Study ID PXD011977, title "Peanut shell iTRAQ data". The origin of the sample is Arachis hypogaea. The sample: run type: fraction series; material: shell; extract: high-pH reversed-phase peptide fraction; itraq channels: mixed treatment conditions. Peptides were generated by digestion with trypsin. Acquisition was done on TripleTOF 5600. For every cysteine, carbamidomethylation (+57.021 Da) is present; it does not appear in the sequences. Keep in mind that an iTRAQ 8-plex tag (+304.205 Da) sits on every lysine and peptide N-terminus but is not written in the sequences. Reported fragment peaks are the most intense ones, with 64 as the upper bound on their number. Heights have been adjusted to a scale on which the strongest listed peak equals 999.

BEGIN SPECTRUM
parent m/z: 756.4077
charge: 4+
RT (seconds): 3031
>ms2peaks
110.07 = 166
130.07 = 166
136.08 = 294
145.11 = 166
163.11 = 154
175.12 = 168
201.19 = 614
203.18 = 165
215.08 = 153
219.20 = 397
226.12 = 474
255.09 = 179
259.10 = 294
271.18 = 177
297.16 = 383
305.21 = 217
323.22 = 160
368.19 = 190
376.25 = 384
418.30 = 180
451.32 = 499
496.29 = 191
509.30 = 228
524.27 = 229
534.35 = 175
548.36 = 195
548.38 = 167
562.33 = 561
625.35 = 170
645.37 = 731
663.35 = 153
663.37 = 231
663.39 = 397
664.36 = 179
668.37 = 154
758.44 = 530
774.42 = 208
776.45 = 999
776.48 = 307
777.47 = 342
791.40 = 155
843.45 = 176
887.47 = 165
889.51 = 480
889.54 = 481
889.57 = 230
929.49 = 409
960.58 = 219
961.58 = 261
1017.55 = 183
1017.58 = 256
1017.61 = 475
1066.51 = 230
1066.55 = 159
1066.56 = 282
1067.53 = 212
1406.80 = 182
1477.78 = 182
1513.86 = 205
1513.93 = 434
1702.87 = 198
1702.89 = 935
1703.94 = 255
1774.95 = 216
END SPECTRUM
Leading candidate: AWTILAGMTAPQAAGVIHSDFEK
P(correct): 99%
Modified residues: only the fixed ones
Formula: C123[13C]14H216N34[15N]2O38S
Monoisotopic mass: 3021.6207 Da
Measured neutral mass: 3021.602 Da
Residues the ladder does not order: M8-T9, P11-Q12, G15-I17, S19-E22
Peak labels: [(110.07, "imm(H)"), (226.12, "internal PQ"), (305.21, "tag ion"), (368.19, "internal APQA"), (376.25, "b1"), (451.32, "y1"), (562.33, "b2"), (645.37, "b3-H2O"), (663.37, "b3"), (668.37, "y9²⁺"), (758.44, "b4-H2O"), (776.45, "b4"), (843.45, "y13-NH3²⁺"), (887.47, "y14²⁺"), (889.54, "b5"), (929.49, "y5"), (960.58, "b6"), (961.58, "b6 13C"), (1017.61, "b7"), (1066.55, "y6"), (1067.53, "y18²⁺"), (1477.78, "y11"), (1702.89, "y13")]